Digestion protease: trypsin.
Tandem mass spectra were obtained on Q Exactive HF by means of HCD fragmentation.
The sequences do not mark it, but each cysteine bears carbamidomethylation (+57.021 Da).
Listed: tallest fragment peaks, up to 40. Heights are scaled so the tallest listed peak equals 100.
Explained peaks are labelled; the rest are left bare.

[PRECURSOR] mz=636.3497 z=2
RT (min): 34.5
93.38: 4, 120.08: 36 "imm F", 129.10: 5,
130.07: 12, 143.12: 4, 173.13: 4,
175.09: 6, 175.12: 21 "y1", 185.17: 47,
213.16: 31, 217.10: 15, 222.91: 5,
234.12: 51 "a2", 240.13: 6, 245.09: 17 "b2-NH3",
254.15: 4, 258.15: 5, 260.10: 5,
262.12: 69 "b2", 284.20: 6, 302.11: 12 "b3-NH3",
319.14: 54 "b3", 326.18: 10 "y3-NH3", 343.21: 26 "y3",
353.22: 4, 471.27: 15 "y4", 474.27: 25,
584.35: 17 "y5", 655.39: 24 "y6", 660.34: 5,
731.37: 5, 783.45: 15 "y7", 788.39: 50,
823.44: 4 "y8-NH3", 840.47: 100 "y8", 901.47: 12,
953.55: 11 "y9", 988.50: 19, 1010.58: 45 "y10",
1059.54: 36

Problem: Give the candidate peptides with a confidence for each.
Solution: NFGIGQAIQPAR
Estimated probability: 0.99